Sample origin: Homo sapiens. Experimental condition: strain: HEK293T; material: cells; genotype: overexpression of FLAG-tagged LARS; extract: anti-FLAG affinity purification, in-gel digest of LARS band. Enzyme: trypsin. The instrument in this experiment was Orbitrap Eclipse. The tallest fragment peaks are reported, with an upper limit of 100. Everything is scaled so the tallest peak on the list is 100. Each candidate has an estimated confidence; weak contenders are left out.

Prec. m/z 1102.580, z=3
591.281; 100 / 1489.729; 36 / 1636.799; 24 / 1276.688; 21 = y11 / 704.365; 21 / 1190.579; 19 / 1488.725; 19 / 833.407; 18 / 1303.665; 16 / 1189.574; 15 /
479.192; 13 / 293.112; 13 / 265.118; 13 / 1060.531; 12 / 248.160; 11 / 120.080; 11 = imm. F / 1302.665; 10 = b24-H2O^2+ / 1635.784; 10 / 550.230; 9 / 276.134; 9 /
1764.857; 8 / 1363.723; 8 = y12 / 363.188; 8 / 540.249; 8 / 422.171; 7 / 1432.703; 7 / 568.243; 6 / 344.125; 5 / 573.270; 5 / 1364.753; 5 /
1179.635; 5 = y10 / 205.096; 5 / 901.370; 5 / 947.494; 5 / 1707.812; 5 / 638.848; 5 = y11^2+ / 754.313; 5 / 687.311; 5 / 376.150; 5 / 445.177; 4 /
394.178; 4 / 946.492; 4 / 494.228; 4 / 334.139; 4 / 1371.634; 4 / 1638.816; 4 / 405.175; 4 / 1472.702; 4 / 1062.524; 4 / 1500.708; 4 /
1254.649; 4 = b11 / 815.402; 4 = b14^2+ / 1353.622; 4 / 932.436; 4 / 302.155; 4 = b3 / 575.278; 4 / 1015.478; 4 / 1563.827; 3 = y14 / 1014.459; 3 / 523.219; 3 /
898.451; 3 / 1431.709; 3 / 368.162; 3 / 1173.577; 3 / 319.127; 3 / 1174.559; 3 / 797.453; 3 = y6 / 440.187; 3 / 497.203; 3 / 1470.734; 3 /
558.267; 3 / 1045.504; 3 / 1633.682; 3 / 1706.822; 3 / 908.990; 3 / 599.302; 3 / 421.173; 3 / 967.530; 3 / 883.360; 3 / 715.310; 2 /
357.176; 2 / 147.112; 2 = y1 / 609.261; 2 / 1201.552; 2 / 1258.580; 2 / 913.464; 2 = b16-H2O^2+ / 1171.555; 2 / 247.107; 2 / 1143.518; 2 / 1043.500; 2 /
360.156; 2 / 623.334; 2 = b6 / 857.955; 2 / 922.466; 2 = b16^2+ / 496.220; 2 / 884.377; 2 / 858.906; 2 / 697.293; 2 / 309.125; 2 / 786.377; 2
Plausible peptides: {"GMLIAHLQDKFPDYLTVSPPIGDLQVFYK": "fairly confident, 90%"}
Chemical formula: C156H237N35O42S | Monoisotopic mass: 3304.7206 Da